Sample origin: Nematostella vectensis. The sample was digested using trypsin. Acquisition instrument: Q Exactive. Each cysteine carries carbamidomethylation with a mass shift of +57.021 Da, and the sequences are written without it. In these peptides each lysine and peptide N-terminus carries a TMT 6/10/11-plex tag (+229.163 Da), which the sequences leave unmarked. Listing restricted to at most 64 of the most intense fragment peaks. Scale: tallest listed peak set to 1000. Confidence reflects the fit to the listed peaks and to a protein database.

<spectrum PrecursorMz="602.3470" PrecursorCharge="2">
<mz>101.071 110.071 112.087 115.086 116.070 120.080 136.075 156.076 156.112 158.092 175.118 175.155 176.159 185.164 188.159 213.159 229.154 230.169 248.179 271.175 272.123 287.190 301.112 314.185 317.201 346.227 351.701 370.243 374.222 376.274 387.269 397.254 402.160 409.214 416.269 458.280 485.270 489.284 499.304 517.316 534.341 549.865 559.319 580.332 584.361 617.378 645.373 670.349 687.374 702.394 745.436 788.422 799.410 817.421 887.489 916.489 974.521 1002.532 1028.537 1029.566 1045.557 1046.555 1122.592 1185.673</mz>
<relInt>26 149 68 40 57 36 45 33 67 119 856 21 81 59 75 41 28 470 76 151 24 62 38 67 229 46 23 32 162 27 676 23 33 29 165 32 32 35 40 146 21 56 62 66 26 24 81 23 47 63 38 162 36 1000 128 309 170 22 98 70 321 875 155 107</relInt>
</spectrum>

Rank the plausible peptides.
- SVTQGDVIR: 99%

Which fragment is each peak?
175.12 is y1, 387.27 is y3, 559.32 is y5, 687.37 is y6, 788.42 is y7, 887.49 is y8, 317.20 is b1, 416.27 is b2, 517.32 is b3, 645.37 is b4, 702.39 is b5, 817.42 is b6, 916.49 is b7, 1029.57 is b8, 158.09 is y1-NH3, 271.18 is y2-NH3, 370.24 is y3-NH3, 485.27 is y4-NH3, 670.35 is y6-NH3, 499.30 is b3-H2O, 799.41 is b6-H2O, 617.38 is a4, 185.16 is int. VI-CO, 213.16 is int. VI, 272.12 is int. GDV, 301.11 is int. QGD, 402.16 is int. TQGD, 101.07 is Imm-Q, 112.09 is Imm-R-NH3, 230.17 is cleaved tag